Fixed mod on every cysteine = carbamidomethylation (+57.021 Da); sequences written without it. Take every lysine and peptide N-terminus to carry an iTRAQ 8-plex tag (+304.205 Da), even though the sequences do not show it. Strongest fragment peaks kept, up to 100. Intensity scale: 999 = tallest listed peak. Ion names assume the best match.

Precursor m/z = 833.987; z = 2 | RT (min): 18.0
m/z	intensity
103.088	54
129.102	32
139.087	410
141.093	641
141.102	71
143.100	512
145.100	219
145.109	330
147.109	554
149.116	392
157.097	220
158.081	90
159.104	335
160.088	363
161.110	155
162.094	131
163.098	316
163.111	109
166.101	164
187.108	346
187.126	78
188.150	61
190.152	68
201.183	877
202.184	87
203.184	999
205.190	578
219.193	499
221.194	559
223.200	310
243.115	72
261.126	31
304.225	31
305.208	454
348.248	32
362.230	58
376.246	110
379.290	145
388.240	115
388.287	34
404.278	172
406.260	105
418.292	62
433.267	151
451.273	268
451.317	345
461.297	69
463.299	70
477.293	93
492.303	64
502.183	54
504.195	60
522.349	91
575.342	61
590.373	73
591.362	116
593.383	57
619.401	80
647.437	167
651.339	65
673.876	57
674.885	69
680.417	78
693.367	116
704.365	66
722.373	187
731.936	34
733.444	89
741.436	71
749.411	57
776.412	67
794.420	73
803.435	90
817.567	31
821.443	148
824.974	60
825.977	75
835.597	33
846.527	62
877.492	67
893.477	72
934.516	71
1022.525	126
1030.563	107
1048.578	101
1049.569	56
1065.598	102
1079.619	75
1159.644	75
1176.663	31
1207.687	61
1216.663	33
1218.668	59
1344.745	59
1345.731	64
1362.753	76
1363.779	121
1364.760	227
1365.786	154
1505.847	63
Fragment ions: 187.11 y2; 619.40 y3; 733.44 y4; 846.53 y5; 433.27 b1; 651.34 b3; 722.37 b4; 821.44 b5; 934.52 b6; 704.37 b4-H2O; 803.44 b5-H2O; 1030.56 b7-H2O; 731.94 b8-H2O²⁺; 492.30 a2; 824.97 p-H2O²⁺; 305.21 whole tag
Best match: QSMAVINKPA
Match confidence: 0.90
Also possible: none
Modified residues: only the fixed ones; Molecular formula: C59[13C]14H127N19[15N]2O20S; Monoisotopic mass: 1665.9697 Da; Cleavages seen: 7 of 9; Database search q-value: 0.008; Taxon: Microcystis aeruginosa; Observed mass: 1665.959 Da

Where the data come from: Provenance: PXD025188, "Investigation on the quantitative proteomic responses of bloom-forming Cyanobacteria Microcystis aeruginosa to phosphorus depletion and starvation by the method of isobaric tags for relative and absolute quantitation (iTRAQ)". The sample analysed here came from Microcystis aeruginosa. Recorded for this sample: strain: FACHB-905; material: cells; medium: BG-11 with varied phosphorus; time: 7 days; mixed conditions: phosphorus 5.4 mg/L (2 replicates), 0.054 mg/L (3 replicates), 0 mg/L (3 replicates); fraction: SCX fraction 6. Proteolysis: trypsin. Fragmentation: HCD; instrument: Q Exactive HF.